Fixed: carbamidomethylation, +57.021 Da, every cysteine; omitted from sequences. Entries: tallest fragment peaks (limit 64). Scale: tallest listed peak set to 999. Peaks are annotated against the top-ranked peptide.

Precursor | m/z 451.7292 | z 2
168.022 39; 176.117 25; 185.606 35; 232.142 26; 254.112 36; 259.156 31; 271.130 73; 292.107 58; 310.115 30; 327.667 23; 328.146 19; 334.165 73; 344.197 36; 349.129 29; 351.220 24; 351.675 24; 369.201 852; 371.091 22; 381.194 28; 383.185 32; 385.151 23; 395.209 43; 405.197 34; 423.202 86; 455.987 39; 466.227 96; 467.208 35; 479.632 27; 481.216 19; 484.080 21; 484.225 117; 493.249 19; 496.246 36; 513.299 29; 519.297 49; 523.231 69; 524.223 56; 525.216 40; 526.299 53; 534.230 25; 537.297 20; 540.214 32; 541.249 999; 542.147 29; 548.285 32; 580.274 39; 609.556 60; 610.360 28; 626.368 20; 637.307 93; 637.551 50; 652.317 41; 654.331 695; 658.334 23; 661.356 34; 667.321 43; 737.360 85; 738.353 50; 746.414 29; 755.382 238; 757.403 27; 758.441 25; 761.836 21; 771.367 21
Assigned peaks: 232.142 = y2; 369.201 = y3; 484.225 = y4; 541.249 = y5; 271.130 = y5 2+; 654.331 = y6; 327.667 = y6 2+; 755.382 = y7; 467.208 = y4-NH3; 523.231 = y5-H2O; 524.223 = y5-NH3; 637.307 = y6-NH3; 737.360 = y7-H2O; 738.353 = y7-NH3; 344.197 = b3-H2O; 310.115 = int GDH; 423.202 = int IGDH
Top hit: FTIGDHGR
Match probability: 0.99
Molecular formula: C39H59N13O12
Calculated mass: 901.4406 Da
Precursor mass error: +3.6 ppm
Matched intensity: 69%
Bonds covered: 6 of 7
Observed mass: 901.444 Da
Order not fixed by the main ion series: G7-R8

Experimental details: Sample from Ovis aries. The enzyme used for digestion was trypsin. Instrument of acquisition: timsTOF Pro.